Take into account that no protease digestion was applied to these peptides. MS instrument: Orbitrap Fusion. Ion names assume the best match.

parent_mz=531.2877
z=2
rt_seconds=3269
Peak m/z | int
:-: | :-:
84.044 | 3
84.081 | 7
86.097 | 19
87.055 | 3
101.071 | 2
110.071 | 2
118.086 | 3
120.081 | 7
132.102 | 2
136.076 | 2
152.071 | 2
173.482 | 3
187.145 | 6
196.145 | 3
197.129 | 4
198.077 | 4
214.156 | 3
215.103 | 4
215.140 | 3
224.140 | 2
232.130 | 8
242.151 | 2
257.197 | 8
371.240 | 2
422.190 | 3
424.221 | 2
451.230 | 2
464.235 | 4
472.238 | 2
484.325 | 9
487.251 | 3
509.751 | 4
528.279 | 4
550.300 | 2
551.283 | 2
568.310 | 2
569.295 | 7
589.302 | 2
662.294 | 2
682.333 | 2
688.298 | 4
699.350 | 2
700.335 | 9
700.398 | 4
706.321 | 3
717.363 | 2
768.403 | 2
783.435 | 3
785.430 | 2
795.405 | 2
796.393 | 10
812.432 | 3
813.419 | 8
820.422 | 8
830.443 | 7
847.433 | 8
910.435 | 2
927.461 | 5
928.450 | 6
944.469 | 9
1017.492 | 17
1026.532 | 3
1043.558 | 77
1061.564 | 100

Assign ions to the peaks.
y(1)+ +V at 118.086, y(2)+ +N at 232.130, y(7)+ at 820.422, b(2)+ +QL at 242.151, b(6)+ at 717.363, b(7)+ +I at 830.443, y(2)-NH3+ at 215.103, b(2)-H2O+ at 224.140, b(5)-H2O+ at 568.310, b(5)-NH3+ at 569.295, b(6)-H2O+ at 699.350, b(6)-NH3+ at 700.335, b(7)-H2O+ at 812.432, b(7)-NH3+ at 813.419, b(8)-NH3+ at 927.461, b(8)-NH3++ at 464.235, a(1)+ at 101.071, a(2)+ at 214.156, prec+ at 1061.564, immonium Q-NH3 at 84.044, immonium K-NH3 at 84.081, immonium L/I at 86.097, immonium N at 87.055

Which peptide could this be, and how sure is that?
QLTKDMINV (confident)

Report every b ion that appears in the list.
b2, b6 and b7.

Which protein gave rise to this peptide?
Glycine--tRNA ligase (GARS1, P41250), residues 550 to 558.

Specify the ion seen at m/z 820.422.
The ion observed at m/z 820.422 is y(7)+. It represents the last 7 residues (TKDMINV), charge 1+.